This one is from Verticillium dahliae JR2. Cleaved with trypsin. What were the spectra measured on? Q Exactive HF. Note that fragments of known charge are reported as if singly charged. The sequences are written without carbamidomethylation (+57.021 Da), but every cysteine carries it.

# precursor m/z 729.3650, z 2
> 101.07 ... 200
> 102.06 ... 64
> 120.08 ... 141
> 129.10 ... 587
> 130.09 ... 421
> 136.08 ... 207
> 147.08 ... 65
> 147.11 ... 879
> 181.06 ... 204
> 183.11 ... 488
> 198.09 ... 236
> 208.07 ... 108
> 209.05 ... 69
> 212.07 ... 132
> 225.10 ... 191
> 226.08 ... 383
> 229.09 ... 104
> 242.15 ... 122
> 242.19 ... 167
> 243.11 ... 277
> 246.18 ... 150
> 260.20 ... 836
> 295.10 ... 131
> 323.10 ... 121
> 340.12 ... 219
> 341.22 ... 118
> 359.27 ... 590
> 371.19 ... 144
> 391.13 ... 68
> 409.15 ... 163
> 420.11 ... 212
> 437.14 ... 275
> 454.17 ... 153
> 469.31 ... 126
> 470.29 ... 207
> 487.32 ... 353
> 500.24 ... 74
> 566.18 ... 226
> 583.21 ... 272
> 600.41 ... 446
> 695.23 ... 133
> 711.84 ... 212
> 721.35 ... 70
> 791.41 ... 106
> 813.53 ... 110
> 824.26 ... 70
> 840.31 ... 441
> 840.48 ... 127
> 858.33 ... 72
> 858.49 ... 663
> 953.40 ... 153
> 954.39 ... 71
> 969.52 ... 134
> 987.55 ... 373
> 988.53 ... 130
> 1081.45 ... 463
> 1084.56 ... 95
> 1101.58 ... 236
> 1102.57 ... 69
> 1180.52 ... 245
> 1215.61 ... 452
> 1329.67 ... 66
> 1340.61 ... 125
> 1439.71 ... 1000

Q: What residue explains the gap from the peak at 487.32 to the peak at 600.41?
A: Gap 113.09: leucine or isoleucine (L/I), residue mass 113.08.

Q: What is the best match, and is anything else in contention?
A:
- QNNNEEELQVLK [high]

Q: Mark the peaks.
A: 147.11: y1 +K; 260.20: y2 +L; 359.27: y3 +V; 487.32: y4 +Q; 600.41: y5 +L; 858.49: y7 +EE; 987.55: y8 +E; 1101.58: y9 +N; 1215.61: y10 +N; 1329.67: y11 +N; 243.11: b2 +QN; 858.33: b7; 129.10: y1-H2O; 130.09: y1-NH3; 242.19: y2-H2O; 469.31: y4-H2O; 470.29: y4-NH3; 840.48: y7-H2O; 969.52: y8-H2O; 1084.56: y9-NH3; 225.10: b2-H2O; 226.08: b2-NH3; 340.12: b3-NH3; 454.17: b4-NH3; 583.21: b5-NH3; 840.31: b7-H2O; 953.40: b8-H2O; 954.39: b8-NH3; 1081.45: b9-H2O; 1180.52: b10-H2O; 101.07: a1; 229.09: int. NN; 242.15: int. LQ; 341.22: int. LQV; 371.19: int. ELQ; 500.24: int. EELQ; 102.06: Imm-E

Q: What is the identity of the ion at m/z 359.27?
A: The annotation at m/z 359.27 is y3, which stands for the last 3 residues (VLK), charge 1+.

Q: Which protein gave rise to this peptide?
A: Eukaryotic translation initiation factor 3 subunit L (BJF96_g1567, A0A2J8ESZ6), residues 129 to 140.